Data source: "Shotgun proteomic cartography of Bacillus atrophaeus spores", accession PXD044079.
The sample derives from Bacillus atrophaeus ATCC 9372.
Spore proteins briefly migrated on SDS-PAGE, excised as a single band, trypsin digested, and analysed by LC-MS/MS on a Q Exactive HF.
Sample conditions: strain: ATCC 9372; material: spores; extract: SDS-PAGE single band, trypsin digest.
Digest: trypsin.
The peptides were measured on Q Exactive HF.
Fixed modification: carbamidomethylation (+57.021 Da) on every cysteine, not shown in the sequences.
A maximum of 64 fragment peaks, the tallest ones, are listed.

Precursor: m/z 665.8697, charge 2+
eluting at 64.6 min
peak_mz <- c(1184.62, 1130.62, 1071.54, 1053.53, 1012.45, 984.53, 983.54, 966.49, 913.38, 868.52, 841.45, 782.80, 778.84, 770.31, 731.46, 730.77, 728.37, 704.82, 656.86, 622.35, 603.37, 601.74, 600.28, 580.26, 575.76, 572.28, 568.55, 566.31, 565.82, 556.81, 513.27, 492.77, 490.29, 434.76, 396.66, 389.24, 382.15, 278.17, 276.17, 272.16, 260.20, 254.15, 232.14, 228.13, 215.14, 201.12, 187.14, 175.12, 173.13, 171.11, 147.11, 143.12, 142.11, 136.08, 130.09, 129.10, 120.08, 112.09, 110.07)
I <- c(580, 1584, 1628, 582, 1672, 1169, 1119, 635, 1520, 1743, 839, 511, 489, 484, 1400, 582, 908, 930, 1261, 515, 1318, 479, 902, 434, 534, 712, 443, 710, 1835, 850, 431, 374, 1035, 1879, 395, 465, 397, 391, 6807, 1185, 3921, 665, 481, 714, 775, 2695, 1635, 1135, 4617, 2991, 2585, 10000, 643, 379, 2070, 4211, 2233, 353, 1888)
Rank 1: SLFDHKITELK
Posterior probability: 0.99
Not ruled out: none
PTMs: none | Theoretical neutral mass: 1329.7293 Da | Backbone bonds with an ion: 10 of 10 | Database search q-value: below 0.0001 | Source protein: Glutamyl-tRNA(Gln) amidotransferase subunit A (gatA, A0ABM5LTF3) | Organism: Bacillus atrophaeus | Stretches of unproven order: none
Annotation:
| m/z | ion |
|---|---|
| 147.11 | y1 |
| 260.20 | y2 |
| 389.24 | y3 |
| 490.29 | y4 |
| 603.37 | y5 |
| 731.46 | y6 |
| 868.52 | y7 |
| 434.76 | y7^2 |
| 983.54 | y8 |
| 1130.62 | y9 |
| 565.82 | y9^2 |
| 622.35 | y10^2 |
| 201.12 | b2 |
| 600.28 | b5 |
| 728.37 | b6 |
| 841.45 | b7 |
| 1071.54 | b9 |
| 1184.62 | b10 |
| 129.10 | y1-H2O |
| 130.09 | y1-NH3 |
| 556.81 | y9-H2O^2 |
| 1053.53 | b9-H2O |
| 173.13 | a2 |
| 572.28 | a5 |
| 656.86 | parent-H2O^2 |
| 187.14 | int IT-CO |
| 215.14 | int IT |
| 110.07 | immonium H |
| 120.08 | immonium F |